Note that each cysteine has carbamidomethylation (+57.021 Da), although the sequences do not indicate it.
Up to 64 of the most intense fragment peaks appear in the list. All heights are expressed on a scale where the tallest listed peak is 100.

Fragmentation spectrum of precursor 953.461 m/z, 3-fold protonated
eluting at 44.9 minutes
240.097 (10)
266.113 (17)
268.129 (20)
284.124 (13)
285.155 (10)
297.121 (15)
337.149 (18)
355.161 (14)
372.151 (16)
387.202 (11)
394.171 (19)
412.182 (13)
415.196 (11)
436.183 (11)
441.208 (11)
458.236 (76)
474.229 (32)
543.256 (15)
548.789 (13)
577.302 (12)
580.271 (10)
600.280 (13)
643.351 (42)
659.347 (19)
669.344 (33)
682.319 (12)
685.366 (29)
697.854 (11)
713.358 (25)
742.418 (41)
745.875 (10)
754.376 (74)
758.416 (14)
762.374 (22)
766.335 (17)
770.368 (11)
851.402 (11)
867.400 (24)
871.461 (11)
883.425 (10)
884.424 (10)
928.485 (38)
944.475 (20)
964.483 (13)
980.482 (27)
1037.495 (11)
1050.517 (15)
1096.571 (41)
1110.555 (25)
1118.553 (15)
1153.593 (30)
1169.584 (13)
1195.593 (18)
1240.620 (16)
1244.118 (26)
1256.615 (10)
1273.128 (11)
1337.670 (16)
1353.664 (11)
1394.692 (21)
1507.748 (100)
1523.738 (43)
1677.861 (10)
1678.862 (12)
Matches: no confident match
Measured neutral mass: 2857.361 Da

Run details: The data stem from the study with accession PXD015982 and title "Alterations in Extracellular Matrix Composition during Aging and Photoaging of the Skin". Sample organism: Homo sapiens. The sample: material: skin, inner arm (sun-protected); extract: insoluble ECM fraction (CNBr digest). Proteins were digested with trypsin. Tandem mass spectra were obtained on LTQ Orbitrap Velos by means of HCD fragmentation.